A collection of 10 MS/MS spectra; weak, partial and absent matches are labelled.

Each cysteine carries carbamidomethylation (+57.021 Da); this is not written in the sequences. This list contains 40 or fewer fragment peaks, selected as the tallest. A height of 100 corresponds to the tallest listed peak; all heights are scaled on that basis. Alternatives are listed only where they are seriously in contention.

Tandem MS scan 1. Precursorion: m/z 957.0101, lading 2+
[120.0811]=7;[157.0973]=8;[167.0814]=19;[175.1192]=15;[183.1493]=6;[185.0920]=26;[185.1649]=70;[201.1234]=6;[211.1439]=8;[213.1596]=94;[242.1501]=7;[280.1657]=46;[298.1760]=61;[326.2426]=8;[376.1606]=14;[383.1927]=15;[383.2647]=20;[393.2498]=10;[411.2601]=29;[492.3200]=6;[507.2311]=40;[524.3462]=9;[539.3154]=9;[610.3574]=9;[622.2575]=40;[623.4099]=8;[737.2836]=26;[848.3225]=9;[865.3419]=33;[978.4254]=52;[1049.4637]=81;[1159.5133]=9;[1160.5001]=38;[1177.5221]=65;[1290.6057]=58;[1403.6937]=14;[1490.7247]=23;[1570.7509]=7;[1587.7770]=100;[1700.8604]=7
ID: LVLPSLLQALQDDNW(diox)R
Confidence in the match: high, 90%
Modified residues: dioxidation on W15 | Chemical formula: C85H137N23O27 | Theoretical neutral mass: 1912.0054 Da | Intensity explained: 95% | Neutral mass: 1912.006 Da
Interpreted peaks: internal-PS-CO = 157.10 | internal-PS-H2O = 167.08 | y(1) = 175.12 | internal-LP-CO = 183.15 | internal-PS = 185.09 | a(2) = 185.16 | internal-SL = 201.12 | internal-LP = 211.14 | b(2) = 213.16 | internal-LQ = 242.15 | internal-LPS-H2O = 280.17 | internal-LPS = 298.18 | b(3) = 326.24 | y(2)-NH3 = 376.16 | internal-LPSL = 411.26 | b(5)-H2O = 492.32 | y(3) = 507.23 | internal-PSLLQ = 539.32 | internal-PSLLQA = 610.36 | y(4) = 622.26 | b(6) = 623.41 | y(5) = 737.28 | y(6)-NH3 = 848.32 | y(6) = 865.34 | y(7) = 978.43 | y(8) = 1049.46 | y(9)-H2O = 1159.51 | y(9)-NH3 = 1160.50 | y(9) = 1177.52 | y(10) = 1290.61 | y(11) = 1403.69 | y(12) = 1490.72 | y(13)-NH3 = 1570.75 | y(13) = 1587.78 | y(14) = 1700.86

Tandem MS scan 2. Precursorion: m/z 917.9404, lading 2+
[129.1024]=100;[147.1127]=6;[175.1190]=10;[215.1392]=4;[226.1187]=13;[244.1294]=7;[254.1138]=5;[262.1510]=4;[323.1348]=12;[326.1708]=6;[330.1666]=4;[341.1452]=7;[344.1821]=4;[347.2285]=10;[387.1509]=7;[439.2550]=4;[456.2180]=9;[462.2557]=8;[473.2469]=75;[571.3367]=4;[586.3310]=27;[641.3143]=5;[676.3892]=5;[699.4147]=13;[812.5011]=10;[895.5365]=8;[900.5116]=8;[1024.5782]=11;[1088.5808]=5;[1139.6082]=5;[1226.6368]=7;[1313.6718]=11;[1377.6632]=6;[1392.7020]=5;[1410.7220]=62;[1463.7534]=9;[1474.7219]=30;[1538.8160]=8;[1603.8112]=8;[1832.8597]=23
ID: DDKPSSDEM(ox)LLLPNSR as its M+2 isotope
Confidence in the match: high, 95%
Modified residues: oxidation on M9 | Chemical formula: C75H125N21O30S | Theoretical neutral mass: 1831.8622 Da | Intensity explained: 58% | Neutral mass: 1833.866 Da (M+2 peak)
Interpreted peaks: y(1) = 175.12 | y(2) = 262.15 | b(3)-H2O = 341.15 | internal-PSSD = 387.15 | y(4) = 473.25 | y(5) = 586.33 | y(6) = 699.41 | y(7) = 812.50 | y(8)-CH4SO = 895.54 | y(9)-CH4SO = 1024.58 | y(9) = 1088.58 | y(10)-CH4SO = 1139.61 | y(11)-CH4SO = 1226.64 | y(12)-CH4SO = 1313.67 | y(12) = 1377.66 | y(13)-CH4SO = 1410.72 | y(13) = 1474.72 | y(14)-CH4SO = 1538.82 | precursor = 1832.86

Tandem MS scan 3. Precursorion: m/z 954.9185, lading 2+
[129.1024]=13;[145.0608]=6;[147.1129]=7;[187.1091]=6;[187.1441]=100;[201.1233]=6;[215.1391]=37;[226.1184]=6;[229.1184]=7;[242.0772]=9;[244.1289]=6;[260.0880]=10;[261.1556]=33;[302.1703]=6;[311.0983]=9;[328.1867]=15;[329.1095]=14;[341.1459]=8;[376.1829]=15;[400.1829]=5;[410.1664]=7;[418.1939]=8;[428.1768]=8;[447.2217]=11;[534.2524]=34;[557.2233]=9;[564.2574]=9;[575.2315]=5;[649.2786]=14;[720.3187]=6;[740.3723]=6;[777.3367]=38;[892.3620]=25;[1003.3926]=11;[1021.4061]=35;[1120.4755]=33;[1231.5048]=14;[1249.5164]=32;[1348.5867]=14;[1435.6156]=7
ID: TLSN(deam)GSVEVEDGADSADNK
Confidence in the match: high, 90%
Modified residues: deamidation on N4 | Chemical formula: C75H121N21O37 | Theoretical neutral mass: 1907.8232 Da | Intensity explained: 85% | Taxon: Spodoptera frugiperda | Neutral mass: 1907.822 Da
Interpreted peaks: y(1)-H2O = 129.10 | internal-GS = 145.06 | y(1) = 147.11 | internal-SV = 187.11 | a(2) = 187.14 | internal-LS = 201.12 | b(2) = 215.14 | internal-VE = 229.12 | internal-SN(deam)G-H2O = 242.08 | y(2)-NH3 = 244.13 | internal-SN(deam)G = 260.09 | y(2) = 261.16 | b(3) = 302.17 | internal-VEV = 328.19 | y(3) = 376.18 | y(4) = 447.22 | y(5) = 534.25 | y(6) = 649.28 | y(7) = 720.32 | y(8) = 777.34 | y(9) = 892.36 | y(10)-H2O = 1003.39 | y(10) = 1021.41 | y(11) = 1120.48 | y(12)-H2O = 1231.50 | y(12) = 1249.52 | y(13) = 1348.59 | y(14) = 1435.62

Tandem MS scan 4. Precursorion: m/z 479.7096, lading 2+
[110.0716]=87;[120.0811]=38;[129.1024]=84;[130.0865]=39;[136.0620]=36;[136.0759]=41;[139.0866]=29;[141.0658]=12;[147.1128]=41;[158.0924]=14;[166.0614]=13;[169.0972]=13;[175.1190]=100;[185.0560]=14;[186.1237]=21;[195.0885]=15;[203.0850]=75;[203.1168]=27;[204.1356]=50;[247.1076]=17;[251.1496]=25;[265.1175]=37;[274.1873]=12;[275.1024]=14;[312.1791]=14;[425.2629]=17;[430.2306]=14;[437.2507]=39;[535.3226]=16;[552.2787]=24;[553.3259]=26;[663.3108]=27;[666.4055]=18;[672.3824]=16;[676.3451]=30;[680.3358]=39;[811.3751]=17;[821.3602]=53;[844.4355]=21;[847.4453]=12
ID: M(ox)MQDYVR
Confidence in the match: high, 95%
Modified residues: oxidation on M1 | Chemical formula: C39H63N11O13S2 | Theoretical neutral mass: 957.4048 Da | Intensity explained: 25% | Neutral mass: 957.405 Da | Cleavage: one end was not made by the enzyme
Interpreted peaks: imm. Y = 136.08 | y(1)-NH3 = 158.09 | y(1) = 175.12 | y(2) = 274.19 | y(3) = 437.25 | y(4) = 552.28 | y(5)-NH3 = 663.31 | y(5) = 680.34 | y(6) = 811.38

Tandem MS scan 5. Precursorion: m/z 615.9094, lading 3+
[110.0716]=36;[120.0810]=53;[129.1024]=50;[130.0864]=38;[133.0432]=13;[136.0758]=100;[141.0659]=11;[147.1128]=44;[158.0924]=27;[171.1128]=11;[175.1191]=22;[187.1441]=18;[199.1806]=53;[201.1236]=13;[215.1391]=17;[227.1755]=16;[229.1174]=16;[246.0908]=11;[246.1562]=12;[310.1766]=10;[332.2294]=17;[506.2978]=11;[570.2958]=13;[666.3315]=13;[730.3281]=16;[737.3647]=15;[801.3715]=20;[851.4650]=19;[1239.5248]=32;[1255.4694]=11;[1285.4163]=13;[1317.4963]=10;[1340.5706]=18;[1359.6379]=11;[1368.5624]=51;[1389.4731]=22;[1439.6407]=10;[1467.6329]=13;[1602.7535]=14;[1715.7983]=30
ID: NADDITQEEYGDFYK and a calcium ion in place of two protons (+37.947 Da), position not fixed by the fragments
Confidence in the match: low, 40%
Neutral mass: 1844.706 Da
Interpreted peaks: imm. F = 120.08 | y(1)-H2O = 129.10 | y(1)-NH3 = 130.09 | imm. Y = 136.08 | y(1) = 147.11 | a(2) = 158.09 | y(2) = 310.18 | y(10) = 1317.50 | b(12) = 1389.47

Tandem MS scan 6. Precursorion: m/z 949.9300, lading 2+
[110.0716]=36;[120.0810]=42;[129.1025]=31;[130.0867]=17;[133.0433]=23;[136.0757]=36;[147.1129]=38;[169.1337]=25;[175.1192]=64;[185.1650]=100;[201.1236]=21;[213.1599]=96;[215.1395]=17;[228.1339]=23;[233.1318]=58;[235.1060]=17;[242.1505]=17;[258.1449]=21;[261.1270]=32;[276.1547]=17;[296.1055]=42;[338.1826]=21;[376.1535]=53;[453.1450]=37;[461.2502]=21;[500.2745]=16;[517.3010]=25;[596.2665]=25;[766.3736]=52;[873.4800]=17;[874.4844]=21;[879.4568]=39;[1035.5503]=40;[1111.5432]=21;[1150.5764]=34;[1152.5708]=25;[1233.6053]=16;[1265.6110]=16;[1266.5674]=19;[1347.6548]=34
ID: SASDGTIEENFEEELAR as its M+2 isotope
Confidence in the match: low, 40%
Other candidates: CSSCSCKPGTVLDIGEK as its M+1 isotope, very low, 20%
The fragments do not clearly separate these candidates.
Neutral mass: 1897.845 Da (M+2 peak)
Interpreted peaks, assuming the first: imm. F = 120.08 | y(1) = 175.12

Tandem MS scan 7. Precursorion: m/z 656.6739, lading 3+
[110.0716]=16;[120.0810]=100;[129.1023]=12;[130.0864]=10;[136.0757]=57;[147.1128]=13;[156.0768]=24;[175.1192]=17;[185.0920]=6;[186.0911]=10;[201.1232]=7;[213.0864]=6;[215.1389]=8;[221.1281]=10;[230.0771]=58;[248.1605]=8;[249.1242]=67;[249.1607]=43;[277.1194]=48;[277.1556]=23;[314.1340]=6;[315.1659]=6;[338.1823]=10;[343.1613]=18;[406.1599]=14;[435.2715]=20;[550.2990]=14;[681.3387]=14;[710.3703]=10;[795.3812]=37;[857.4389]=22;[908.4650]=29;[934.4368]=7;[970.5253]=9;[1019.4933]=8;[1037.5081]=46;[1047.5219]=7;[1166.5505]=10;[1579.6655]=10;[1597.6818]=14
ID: YLVTTETLLNDAHELVH
Confidence in the match: high, 85%
Modified residues: none | Chemical formula: C88H138N22O29 | Theoretical neutral mass: 1967.0000 Da | Intensity explained: 25% | Neutral mass: 1967.000 Da | Cleavage: one end was not made by the enzyme
Interpreted peaks: imm. H = 110.07 | imm. Y = 136.08 | y(1) = 156.08 | a(2) = 249.16 | b(2) = 277.16 | internal-LND = 343.16 | b(15)++ = 857.44 | y(8) = 934.44 | y(9) = 1047.52

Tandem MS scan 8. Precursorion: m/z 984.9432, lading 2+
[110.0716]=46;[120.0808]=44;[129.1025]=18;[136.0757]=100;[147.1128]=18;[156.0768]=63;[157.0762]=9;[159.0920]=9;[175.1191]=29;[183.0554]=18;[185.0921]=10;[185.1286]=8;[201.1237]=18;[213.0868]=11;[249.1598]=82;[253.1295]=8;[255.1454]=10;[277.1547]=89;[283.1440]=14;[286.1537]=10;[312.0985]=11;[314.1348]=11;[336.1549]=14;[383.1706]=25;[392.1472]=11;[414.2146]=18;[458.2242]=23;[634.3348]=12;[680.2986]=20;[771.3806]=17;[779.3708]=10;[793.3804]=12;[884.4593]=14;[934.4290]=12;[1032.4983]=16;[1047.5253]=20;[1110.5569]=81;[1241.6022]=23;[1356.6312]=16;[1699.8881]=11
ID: TAYFEDMPEIGTFQYR as its M+1 isotope
Confidence in the match: high, 90%
Modified residues: none | Chemical formula: C90H126N20O28S | Theoretical neutral mass: 1966.8771 Da | Intensity explained: 35% | Neutral mass: 1967.872 Da (M+1 peak)
Interpreted peaks: imm. F = 120.08 | imm. Y = 136.08 | y(1) = 175.12 | b(3) = 336.15 | internal-FED = 392.15 | y(6) = 771.38 | y(7) = 884.46 | y(9) = 1110.56 | y(10) = 1241.60 | y(11) = 1356.63

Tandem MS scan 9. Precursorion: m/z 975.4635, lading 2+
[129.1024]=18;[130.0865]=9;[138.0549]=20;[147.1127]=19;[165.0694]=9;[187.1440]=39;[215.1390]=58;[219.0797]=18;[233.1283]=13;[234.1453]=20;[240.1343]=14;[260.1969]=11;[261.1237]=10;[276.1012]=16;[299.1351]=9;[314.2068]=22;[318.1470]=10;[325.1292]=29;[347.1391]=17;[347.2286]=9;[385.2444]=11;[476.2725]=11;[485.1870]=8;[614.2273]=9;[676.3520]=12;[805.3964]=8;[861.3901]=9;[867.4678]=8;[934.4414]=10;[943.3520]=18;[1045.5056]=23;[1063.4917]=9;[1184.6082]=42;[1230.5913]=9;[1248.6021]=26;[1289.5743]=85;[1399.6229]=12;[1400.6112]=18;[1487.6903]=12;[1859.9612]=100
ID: TLVAM(ox)QPEEEEAEEISK as its M+1 isotope
Confidence in the match: high, 90%
Modified residues: oxidation on M5 | Chemical formula: C81H133N19O34S | Theoretical neutral mass: 1947.8983 Da | Intensity explained: 54% | Taxon: Spodoptera frugiperda | Neutral mass: 1948.912 Da (M+1 peak)
Interpreted peaks: y(1)-H2O = 129.10 | y(1)-NH3 = 130.09 | y(1) = 147.11 | a(2) = 187.14 | b(2) = 215.14 | internal-AM(ox) = 219.08 | y(2) = 234.15 | internal-M(ox)Q = 276.10 | b(3) = 314.21 | internal-VAM(ox) = 318.15 | internal-AM(ox)Q = 347.14 | y(3) = 347.23 | b(4) = 385.24 | y(4) = 476.27 | internal-PEEE = 485.19 | internal-PEEEE = 614.23 | y(6) = 676.35 | y(7) = 805.40 | y(8) = 934.44 | y(11) = 1289.57 | y(12)-H2O = 1399.62 | y(12)-NH3 = 1400.61

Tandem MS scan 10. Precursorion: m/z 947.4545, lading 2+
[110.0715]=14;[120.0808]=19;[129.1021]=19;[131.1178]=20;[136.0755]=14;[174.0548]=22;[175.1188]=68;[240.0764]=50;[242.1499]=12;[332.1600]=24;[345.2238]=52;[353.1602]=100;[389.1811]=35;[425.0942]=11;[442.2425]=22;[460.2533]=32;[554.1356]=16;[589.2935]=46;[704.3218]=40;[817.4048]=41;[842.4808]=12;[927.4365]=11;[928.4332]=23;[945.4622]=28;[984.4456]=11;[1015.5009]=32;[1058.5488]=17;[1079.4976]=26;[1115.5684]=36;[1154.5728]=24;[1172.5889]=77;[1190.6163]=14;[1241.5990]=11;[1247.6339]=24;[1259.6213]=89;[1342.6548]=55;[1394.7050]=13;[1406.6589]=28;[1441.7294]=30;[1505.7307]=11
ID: LW(diox)GVM(ox)SGGLQLDEDAVR
Confidence in the match: high, 90%
Modified residues: dioxidation on W2 and oxidation on M5 | Chemical formula: C80H128N22O29S | Theoretical neutral mass: 1892.8938 Da | Intensity explained: 64% | Taxon: Spodoptera frugiperda | Neutral mass: 1892.894 Da
Interpreted peaks: y(1) = 175.12 | internal-LQ = 242.15 | b(2) = 332.16 | y(3) = 345.22 | b(3) = 389.18 | y(4)-H2O = 442.24 | y(4) = 460.25 | y(5) = 589.29 | y(6) = 704.32 | y(7) = 817.40 | y(8)-NH3 = 928.43 | y(8) = 945.46 | y(9) = 1058.55 | y(10) = 1115.57 | y(11)-H2O = 1154.57 | y(11) = 1172.59 | y(12) = 1259.62 | y(13)-CH4SO = 1342.65 | y(13) = 1406.66 | y(14)-CH4SO = 1441.73 | y(14) = 1505.73

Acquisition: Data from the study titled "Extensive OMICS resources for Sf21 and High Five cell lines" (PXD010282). The study's record names Spodoptera frugiperda and Trichoplusia ni. Digestion protease: trypsin. Fragment m/z values are singly charged equivalents where a charge could be assigned, and as recorded otherwise.